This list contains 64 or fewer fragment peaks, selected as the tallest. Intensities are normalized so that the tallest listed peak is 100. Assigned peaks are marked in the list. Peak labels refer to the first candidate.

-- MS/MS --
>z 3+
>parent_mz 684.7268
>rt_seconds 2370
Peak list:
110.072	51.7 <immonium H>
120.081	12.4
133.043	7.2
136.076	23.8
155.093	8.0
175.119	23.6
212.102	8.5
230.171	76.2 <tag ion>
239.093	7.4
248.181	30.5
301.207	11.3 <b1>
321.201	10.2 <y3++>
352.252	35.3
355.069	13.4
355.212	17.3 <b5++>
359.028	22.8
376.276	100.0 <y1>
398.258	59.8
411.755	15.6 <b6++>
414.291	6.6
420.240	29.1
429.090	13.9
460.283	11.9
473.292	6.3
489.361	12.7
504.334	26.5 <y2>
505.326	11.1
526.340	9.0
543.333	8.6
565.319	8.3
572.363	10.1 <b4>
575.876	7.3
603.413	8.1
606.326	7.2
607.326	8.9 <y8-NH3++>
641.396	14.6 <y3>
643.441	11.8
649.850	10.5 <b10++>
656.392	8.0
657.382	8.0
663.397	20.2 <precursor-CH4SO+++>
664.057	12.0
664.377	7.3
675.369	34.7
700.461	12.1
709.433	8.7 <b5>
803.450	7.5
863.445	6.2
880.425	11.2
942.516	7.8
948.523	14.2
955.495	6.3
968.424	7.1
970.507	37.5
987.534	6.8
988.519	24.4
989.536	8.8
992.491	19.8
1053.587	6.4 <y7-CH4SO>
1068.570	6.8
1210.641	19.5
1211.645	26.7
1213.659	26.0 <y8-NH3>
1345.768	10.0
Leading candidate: [+229.1629]-AGLTHLITM[+15.9949]DLHQK[+229.1629] 60%; or [+229.1629]-AGLTHIITM[+15.9949]DLHQK[+229.1629] 35%
Leucine and isoleucine cannot be told apart here.
Observed mass: 2051.159 Da

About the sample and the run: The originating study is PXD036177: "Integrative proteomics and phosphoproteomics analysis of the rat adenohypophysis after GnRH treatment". The sample was sourced from Rattus norvegicus. Conditions of this sample: material: adenohypophysis; multiplexed conditions: negative control and GnRH (gonadorelin) treated. The digestion used trypsin. Tandem mass spectra were obtained on Q Exactive HF by means of HCD fragmentation.